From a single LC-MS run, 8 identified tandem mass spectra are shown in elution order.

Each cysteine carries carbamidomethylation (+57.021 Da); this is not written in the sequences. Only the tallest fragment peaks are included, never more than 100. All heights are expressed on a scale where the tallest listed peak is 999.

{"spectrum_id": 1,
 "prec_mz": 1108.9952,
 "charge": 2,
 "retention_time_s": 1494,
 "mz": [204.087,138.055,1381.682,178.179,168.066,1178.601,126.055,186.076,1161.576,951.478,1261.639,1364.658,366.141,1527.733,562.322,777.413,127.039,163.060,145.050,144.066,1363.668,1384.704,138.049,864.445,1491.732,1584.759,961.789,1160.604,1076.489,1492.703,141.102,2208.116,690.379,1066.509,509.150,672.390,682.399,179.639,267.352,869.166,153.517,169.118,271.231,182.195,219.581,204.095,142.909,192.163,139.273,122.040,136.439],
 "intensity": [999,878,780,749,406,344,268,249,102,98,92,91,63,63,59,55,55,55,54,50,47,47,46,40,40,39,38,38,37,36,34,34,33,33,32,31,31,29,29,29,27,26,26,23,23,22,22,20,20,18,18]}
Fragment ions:
138.055  HexNAc fragment oxonium
144.066  HexNAc fragment oxonium
168.066  HexNAc-2H2O oxonium
186.076  HexNAc-H2O oxonium
204.087  HexNAc oxonium
366.141  HexHexNAc oxonium
562.322  y5
690.379  y6
777.413  y7
864.445  y8
951.478  y9
1178.601  Y0
1381.682  Y1
1527.733  Y1+Fuc
1584.759  Y2
Sequence: LN(+1038.38)SSSQTNSLK (high)
Molecular formula: C87H149N17O49
Explained intensity: 64%
Precursor neutral mass: 2215.976 Da

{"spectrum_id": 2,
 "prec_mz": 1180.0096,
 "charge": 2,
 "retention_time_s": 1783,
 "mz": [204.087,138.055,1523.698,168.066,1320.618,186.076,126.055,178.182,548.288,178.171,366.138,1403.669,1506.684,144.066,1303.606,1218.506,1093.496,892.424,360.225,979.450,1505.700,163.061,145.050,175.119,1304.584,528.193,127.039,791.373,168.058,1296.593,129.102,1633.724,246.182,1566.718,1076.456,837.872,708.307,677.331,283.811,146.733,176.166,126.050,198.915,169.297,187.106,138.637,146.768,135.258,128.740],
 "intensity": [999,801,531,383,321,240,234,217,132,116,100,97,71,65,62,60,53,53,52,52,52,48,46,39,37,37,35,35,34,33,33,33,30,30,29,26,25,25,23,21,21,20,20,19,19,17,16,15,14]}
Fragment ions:
129.102  y1-H2O
138.055  HexNAc fragment oxonium
144.066  HexNAc fragment oxonium
168.066  HexNAc-2H2O oxonium
186.076  HexNAc-H2O oxonium
204.087  HexNAc oxonium
246.182  y2
360.225  y3
366.138  HexHexNAc oxonium
528.193  Hex2HexNAc oxonium
548.288  y5
677.331  y6
791.373  y7
892.424  y8
979.450  y9
1093.496  y10
1320.618  Y0
1523.698  Y1
Sequence: INNSTNEGMNVK plus an N-glycan near 1038 Da; its composition is open (high)
Precursor neutral mass: 2358.005 Da

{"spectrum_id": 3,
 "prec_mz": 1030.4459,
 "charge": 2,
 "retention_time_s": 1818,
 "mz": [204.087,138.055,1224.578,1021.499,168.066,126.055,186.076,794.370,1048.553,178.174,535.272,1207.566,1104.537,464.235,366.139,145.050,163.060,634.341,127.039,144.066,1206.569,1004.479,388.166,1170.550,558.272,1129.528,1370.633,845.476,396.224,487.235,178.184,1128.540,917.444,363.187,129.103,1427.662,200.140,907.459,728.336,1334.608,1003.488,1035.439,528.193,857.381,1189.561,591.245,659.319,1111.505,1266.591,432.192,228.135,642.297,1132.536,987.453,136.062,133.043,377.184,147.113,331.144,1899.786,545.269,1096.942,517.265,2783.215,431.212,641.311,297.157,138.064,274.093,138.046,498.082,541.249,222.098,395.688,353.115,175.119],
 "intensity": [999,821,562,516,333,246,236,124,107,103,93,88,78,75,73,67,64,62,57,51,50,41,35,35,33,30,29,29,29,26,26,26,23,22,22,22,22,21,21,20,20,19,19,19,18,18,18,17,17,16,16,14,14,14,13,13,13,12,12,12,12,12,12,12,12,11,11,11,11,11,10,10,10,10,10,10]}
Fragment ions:
129.103  y1-H2O
133.043  C(cam) immonium
138.055  HexNAc fragment oxonium
144.066  HexNAc fragment oxonium
147.113  y1
168.066  HexNAc-2H2O oxonium
186.076  HexNAc-H2O oxonium
200.140  a2
204.087  HexNAc oxonium
228.135  b2
331.144  int CVA
363.187  y3
366.139  HexHexNAc oxonium
388.166  b3
432.192  int CVAT
464.235  y4
487.235  b4
517.265  y5-H2O
528.193  Hex2HexNAc oxonium
535.272  y5
541.249  b5-NH3
558.272  b5
634.341  y6
641.311  b6-H2O
642.297  b6-NH3
659.319  b6
728.336  b7-H2O
794.370  y7
857.381  b8-H2O
907.459  y8
1021.499  Y0
1224.578  Y1
1370.633  Y1+Fuc
1427.662  Y2
Sequence: N(+1038.38)ICVATSEK (high)
Molecular formula: C81H138N14O45S
Explained intensity: 75%
Precursor neutral mass: 2058.877 Da

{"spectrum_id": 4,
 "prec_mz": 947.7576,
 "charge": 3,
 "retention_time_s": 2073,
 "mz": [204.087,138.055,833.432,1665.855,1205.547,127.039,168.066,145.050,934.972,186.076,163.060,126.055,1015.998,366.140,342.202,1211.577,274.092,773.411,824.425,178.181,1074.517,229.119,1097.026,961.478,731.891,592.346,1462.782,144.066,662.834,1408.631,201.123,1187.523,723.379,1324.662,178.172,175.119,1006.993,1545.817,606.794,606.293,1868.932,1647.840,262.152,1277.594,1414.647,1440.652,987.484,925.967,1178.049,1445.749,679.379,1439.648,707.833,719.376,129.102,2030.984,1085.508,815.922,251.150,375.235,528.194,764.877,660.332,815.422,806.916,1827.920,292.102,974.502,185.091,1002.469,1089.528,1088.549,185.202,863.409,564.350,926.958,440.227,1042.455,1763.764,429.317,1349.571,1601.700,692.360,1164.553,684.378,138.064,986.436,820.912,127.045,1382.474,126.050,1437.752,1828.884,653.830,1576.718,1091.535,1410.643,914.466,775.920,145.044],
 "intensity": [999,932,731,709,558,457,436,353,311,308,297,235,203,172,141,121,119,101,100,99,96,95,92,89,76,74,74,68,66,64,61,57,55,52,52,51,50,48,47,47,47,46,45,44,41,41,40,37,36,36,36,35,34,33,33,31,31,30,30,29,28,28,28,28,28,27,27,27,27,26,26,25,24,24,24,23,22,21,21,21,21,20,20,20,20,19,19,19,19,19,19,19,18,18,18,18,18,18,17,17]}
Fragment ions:
138.055  HexNAc fragment oxonium
144.066  HexNAc fragment oxonium
168.066  HexNAc-2H2O oxonium
175.119  y1
186.076  HexNAc-H2O oxonium
201.123  a2
204.087  HexNAc oxonium
229.119  b2
251.150  int LH
262.152  y2
342.202  b3
366.140  HexHexNAc oxonium
375.235  y3
528.194  Hex2HexNAc oxonium
564.350  a5
592.346  b5
679.379  b6
731.891  Y0^2
833.432  Y1^2
934.972  Y2^2
974.502  b9
1015.998  Y3^2
1088.549  b10
1097.026  Y4^2
1178.049  Y5^2
1462.782  Y0
1665.855  Y1
1868.932  Y2
2030.984  Y3
Sequence: DIILHSTGHNISR plus an N-glycan near 1378 Da; its composition is open (high)
Precursor neutral mass: 2840.251 Da

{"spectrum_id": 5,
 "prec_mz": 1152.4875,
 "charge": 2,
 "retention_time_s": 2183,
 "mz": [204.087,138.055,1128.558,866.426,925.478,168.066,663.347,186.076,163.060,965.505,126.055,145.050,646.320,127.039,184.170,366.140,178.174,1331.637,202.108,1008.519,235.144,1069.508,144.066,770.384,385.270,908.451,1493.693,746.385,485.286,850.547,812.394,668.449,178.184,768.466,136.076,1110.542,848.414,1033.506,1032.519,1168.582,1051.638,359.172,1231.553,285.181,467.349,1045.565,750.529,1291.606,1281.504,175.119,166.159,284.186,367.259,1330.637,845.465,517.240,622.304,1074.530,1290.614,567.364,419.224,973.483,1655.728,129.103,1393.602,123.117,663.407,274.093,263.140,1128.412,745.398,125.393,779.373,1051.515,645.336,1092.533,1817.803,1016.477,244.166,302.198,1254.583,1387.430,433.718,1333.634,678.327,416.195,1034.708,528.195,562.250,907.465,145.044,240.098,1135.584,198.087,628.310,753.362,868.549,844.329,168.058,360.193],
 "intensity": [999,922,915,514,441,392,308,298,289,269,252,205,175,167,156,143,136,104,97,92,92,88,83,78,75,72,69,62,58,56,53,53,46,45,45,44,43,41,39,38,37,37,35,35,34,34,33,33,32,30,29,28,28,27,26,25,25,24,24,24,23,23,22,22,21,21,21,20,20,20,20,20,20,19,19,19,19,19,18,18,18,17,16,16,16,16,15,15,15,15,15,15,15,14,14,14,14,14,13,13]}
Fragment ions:
129.103  y1-H2O
136.076  Y immonium
138.055  HexNAc fragment oxonium
144.066  HexNAc fragment oxonium
168.066  HexNAc-2H2O oxonium
186.076  HexNAc-H2O oxonium
204.087  HexNAc oxonium
235.144  a2
263.140  b2
359.172  int PFN
360.193  b3
366.140  HexHexNAc oxonium
416.195  int PFNG
419.224  y4
517.240  int PFNGT
528.195  Hex2HexNAc oxonium
645.336  y6-H2O
646.320  y6-NH3
663.347  y6
678.327  b6
779.373  b7
925.478  Y0
1128.558  Y1
1331.637  Y2
1493.693  Y3
1817.803  Y5
Sequence: YVPFNGTK carrying about 1378 Da of N-glycan of unsettled composition (high)
Precursor neutral mass: 2302.960 Da

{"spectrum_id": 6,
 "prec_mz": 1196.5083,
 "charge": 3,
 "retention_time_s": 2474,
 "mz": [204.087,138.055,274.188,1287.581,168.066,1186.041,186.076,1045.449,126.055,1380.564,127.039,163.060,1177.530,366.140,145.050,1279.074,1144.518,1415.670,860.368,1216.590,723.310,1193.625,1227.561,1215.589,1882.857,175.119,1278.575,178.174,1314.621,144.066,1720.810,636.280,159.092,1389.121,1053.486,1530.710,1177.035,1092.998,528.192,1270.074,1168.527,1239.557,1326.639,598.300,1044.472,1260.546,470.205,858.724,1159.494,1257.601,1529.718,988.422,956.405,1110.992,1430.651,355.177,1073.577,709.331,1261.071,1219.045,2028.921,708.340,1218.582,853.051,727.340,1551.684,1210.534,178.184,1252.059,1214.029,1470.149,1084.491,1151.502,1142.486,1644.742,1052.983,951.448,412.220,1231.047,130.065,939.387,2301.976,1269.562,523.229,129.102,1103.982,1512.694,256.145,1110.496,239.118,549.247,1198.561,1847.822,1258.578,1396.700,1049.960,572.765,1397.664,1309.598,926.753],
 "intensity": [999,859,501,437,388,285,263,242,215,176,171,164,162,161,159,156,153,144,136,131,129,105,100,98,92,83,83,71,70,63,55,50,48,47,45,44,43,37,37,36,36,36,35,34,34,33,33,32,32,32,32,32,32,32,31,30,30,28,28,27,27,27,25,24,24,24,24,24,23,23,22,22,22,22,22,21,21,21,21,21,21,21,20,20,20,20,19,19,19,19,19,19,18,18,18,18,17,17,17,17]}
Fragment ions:
138.055  HexNAc fragment oxonium
144.066  HexNAc fragment oxonium
159.092  W immonium
168.066  HexNAc-2H2O oxonium
175.119  y1
186.076  HexNAc-H2O oxonium
204.087  HexNAc oxonium
256.145  a2
274.188  y2
355.177  b3
366.140  HexHexNAc oxonium
412.220  int PADK
470.205  b4
523.229  y9^2
528.192  Hex2HexNAc oxonium
549.247  y4
572.765  y10^2
598.300  b5
636.280  y5
708.340  y13^2
709.331  b6-H2O
723.310  y6
727.340  b6
858.724  Y1^3
860.368  y7
939.387  b8-NH3
951.448  y17^2
956.405  b8
988.422  y8
1044.472  y19^2
1045.449  y9
1084.491  y20-NH3^2
1092.998  y20^2
1144.518  y10
1186.041  Y0^2
1210.534  b11-NH3
1227.561  b11
1257.601  y11
1287.581  Y1^2
1309.598  b12-NH3
1314.621  y12
1326.639  b12
1389.121  Y2^2
1397.664  y13-H2O
1415.670  y13
1470.149  Y3^2
1512.694  y14-H2O
1530.710  y14
1644.742  y15
Sequence: WPADKEN(+1216.42)DTGIVGQHSSCDVR (high)
Molecular formula: C144H227N33O71S
Explained intensity: 68%
Precursor neutral mass: 3586.503 Da

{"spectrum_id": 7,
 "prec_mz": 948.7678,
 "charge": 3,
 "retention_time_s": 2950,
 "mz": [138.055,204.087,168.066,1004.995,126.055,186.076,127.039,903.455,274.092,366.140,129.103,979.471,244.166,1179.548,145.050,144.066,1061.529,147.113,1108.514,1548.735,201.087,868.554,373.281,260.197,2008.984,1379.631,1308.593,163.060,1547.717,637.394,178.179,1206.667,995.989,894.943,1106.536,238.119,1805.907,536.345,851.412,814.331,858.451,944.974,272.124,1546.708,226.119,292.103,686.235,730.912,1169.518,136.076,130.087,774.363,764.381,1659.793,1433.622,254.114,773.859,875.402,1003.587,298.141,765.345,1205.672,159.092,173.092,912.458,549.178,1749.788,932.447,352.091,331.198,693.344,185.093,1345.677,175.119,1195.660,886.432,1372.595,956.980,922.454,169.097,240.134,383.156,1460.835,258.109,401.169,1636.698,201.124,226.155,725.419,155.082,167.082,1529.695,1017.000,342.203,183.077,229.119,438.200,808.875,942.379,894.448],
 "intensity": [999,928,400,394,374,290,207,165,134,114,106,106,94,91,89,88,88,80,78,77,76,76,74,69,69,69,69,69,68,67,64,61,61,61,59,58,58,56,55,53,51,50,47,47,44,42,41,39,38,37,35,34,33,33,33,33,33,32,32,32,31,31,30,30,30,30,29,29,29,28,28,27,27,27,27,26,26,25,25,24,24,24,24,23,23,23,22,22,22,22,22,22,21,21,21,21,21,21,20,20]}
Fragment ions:
129.103  y1-H2O
130.087  y1-NH3
136.076  Y immonium
138.055  HexNAc fragment oxonium
144.066  HexNAc fragment oxonium
147.113  y1
159.092  W immonium
168.066  HexNAc-2H2O oxonium
186.076  HexNAc-H2O oxonium
204.087  HexNAc oxonium
260.197  y2
366.140  HexHexNAc oxonium
373.281  y3
536.345  y4
549.178  b4
637.394  y5
686.235  b5
765.345  b12-NH3^2
773.859  b12^2
774.363  b12^2 iso1
814.331  b6
903.455  Y0^2
1004.995  Y1^2
1106.536  Y2^2
1169.518  b9
1433.622  b11
1529.695  b12-NH3
1546.708  b12
1547.717  b12 iso1
1659.793  b13
1805.907  Y0
2008.984  Y1
Sequence: WSCDHKQNITYLLK carrying about 1038 Da of N-glycan of unsettled composition (high)
Precursor neutral mass: 2843.282 Da

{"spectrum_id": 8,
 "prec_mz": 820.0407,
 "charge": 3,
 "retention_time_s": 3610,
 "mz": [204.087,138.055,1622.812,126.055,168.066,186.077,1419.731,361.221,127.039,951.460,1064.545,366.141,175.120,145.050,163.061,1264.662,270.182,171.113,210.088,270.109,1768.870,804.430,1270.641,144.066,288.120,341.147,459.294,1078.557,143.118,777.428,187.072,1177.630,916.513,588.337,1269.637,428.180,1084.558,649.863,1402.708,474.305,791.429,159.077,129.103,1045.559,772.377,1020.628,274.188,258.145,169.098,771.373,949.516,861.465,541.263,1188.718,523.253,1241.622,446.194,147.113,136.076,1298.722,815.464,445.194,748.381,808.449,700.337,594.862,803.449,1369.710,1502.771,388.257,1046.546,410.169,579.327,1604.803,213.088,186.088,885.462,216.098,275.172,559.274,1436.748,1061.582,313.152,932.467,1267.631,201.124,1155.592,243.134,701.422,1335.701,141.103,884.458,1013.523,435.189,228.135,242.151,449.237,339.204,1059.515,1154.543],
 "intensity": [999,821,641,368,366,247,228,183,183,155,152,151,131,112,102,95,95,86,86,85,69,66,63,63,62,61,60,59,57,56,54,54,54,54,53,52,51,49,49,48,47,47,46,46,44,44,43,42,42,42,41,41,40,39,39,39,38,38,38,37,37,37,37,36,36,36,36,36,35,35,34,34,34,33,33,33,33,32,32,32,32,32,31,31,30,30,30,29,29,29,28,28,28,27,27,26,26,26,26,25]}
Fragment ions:
138.055  HexNAc fragment oxonium
144.066  HexNAc fragment oxonium
159.077  a2
168.066  HexNAc-2H2O oxonium
175.120  y1
186.077  HexNAc-H2O oxonium
187.072  b2
201.124  int SL
204.087  HexNAc oxonium
228.135  int NI
270.109  b3-H2O
274.188  y2
288.120  b3
341.147  b4-H2O
361.221  y3
366.141  HexHexNAc oxonium
428.180  b5-H2O
446.194  b5
474.305  y4
541.263  b6-H2O
559.274  b6
748.381  y6
861.465  y7
1059.515  b10
1061.582  y9
1419.731  Y0
1622.812  Y1
1768.870  Y1+Fuc
Sequence: GETASLLCN(+1038.38)ISVR (high)
Molecular formula: C98H168N20O50S
Explained intensity: 55%
Precursor neutral mass: 2457.100 Da

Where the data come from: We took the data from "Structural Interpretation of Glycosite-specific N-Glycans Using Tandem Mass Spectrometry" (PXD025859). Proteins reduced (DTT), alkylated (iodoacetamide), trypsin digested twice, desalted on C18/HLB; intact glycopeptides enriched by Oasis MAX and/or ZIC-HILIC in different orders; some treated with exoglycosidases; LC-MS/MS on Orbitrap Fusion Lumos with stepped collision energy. Experimental condition: organism: Mus musculus; material: brain; treatment: hexosaminidase. Proteolysis: trypsin. Data were collected with HCD fragmentation on Orbitrap Fusion Lumos.